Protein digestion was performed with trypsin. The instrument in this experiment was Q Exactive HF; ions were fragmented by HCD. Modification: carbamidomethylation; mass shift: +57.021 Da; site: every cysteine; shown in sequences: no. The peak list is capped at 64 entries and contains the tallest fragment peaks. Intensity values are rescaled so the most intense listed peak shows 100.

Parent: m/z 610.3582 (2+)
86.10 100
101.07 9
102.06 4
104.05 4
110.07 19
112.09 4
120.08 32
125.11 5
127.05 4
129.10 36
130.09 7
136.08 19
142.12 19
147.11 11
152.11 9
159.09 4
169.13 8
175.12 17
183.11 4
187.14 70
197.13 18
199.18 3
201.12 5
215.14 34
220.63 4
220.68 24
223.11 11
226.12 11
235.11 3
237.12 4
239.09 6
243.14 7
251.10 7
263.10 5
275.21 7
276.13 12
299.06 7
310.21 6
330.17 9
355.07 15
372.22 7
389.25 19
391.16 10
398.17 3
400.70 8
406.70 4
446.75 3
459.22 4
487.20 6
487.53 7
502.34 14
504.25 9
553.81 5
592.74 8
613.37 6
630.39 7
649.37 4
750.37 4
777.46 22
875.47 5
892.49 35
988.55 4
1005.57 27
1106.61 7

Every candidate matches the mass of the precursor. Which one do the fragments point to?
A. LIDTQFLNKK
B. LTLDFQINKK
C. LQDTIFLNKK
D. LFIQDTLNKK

LTLDFQINKK (B). Compare the matched b and y ions: 7 for A, 12 for B, 6 for C and 6 for D.

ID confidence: 0.99
What each peak is:
- 147.11: y1
- 275.21: y2
- 389.25: y3
- 502.34: y4
- 630.39: y5
- 777.46: y6
- 892.49: y7
- 446.75: y7^2
- 1005.57: y8
- 1106.61: y9
- 553.81: y9^2
- 215.14: b2
- 129.10: y1-H2O
- 130.09: y1-NH3
- 372.22: y3-NH3
- 613.37: y5-NH3
- 875.47: y7-NH3
- 988.55: y8-NH3
- 197.13: b2-H2O
- 310.21: b3-H2O
- 187.14: a2
- 235.11: DF-CO internal
- 243.14: NK internal
- 263.10: DF internal
- 276.13: FQ internal
- 330.17: TLD internal
- 391.16: DFQ internal
- 504.25: LDFQ internal
- 86.10: imm L/I
- 101.07: imm Q
- 120.08: imm F